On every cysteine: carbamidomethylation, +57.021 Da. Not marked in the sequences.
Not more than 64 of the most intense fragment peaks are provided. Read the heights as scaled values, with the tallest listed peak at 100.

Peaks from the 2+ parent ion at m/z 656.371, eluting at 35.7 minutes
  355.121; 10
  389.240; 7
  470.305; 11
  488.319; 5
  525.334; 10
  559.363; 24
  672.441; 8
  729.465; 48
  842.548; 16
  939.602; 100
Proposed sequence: EDQPLGIAVTLR
Probability: 99%
Modified residues: none
Elemental formula: C57H98N16O19
Monoisotopic mass: 1310.7194 Da
Intensity explained: 93%
Backbone bonds with an ion: 6 of 11
Protein: Large ribosomal subunit protein uL5c (RPL5, O04603)
Neutral mass: 1310.727 Da
Residues whose order the peaks leave open: E1-Q3, V9-R12
Peak identities: 488.319 = y4, 559.363 = y5 +A, 672.441 = y6 +I, 729.465 = y7 +G, 842.548 = y8 +L, 939.602 = y9 +P, 470.305 = y9++, 525.334 = y10-H2O++

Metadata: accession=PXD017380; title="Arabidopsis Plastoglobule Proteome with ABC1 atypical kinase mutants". The sample comes from Arabidopsis thaliana. Sample details: strain: Col-0; time: 2.5 weeks growth; medium: soil, 16 hour photoperiod. The protein sample was treated with trypsin for digestion. The peptides were measured on Q Exactive.